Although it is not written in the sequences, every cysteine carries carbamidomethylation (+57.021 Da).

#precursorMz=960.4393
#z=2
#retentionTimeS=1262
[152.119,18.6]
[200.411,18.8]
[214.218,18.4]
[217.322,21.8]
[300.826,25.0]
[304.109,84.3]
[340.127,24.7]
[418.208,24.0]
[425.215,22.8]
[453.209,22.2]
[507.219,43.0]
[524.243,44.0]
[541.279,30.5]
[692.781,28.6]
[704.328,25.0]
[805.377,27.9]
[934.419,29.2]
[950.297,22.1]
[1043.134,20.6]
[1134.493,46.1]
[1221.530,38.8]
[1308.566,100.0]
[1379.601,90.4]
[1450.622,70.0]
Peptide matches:
#1 AGNNLAASSAEETAGSAQDR | very likely
Mods: none
Chemical formula: C74H122N26O34
Theoretical neutral mass: 1918.8617 Da
Mass error: +1.2 ppm
Matched intensity: 64%
Protein: Laminin subunit beta-2 (LAMB2, E1BDK6)
Residues: 1679-1698
Species: Bos taurus
Observed mass: 1918.864 Da
Order not fixed by the main ion series: A1-L5, A10-E11, A14-A17, Q18-R20
Fragment assignments:
340.127  b4-NH3
418.208  y3
453.209  b5-NH3
524.243  b6-NH3
541.279  b6
704.328  y7
805.377  y8
934.419  y9
1134.493  y11
1221.530  y12
1308.566  y13
1379.601  y14
1450.622  y15

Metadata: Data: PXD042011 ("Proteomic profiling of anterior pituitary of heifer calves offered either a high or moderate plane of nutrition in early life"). Organism: Bos taurus. Sample details: material: anterior pituitary; time: 21 weeks of age. enzyme=trypsin. Fragmentation by HCD; spectra measured on Q Exactive HF.